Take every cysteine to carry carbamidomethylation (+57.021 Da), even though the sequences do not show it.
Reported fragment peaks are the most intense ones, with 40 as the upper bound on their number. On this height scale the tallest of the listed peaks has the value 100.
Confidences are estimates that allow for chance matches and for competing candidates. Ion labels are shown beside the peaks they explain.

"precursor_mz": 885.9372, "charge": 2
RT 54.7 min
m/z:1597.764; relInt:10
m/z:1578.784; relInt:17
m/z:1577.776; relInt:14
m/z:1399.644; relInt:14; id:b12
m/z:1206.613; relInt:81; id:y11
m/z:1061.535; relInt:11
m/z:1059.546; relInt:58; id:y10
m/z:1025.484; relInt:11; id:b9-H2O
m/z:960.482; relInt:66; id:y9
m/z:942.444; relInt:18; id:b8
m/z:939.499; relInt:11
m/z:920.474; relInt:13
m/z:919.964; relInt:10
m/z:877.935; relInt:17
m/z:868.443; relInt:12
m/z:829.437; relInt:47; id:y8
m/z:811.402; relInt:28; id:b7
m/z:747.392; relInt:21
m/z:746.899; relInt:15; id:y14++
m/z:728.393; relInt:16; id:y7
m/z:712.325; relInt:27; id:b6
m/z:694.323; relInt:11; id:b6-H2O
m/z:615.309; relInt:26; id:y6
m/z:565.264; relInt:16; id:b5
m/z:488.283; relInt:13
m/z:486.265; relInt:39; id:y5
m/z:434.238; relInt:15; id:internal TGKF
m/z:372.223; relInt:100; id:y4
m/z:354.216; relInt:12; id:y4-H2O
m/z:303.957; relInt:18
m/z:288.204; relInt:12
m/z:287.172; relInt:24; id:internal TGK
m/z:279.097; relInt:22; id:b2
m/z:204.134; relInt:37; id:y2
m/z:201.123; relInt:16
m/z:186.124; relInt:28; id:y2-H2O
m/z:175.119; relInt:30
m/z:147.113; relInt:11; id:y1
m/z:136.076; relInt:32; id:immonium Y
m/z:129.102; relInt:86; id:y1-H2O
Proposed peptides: {"YDTGKFVMTIENPAGK": "confident, 99%"}
Modifications: none
Monoisotopic mass: 1769.8658 Da
Error: -3.4 ppm
Matched intensity: 79%
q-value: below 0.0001
Organism: Mus musculus

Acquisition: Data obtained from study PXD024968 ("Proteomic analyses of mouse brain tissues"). Sample organism: Mus musculus. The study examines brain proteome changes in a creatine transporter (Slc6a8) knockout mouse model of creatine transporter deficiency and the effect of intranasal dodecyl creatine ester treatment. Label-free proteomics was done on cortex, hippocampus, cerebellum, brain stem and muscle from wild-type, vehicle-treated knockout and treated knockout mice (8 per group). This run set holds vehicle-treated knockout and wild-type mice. Proteolysis: trypsin. Setup: Q Exactive HF, HCD.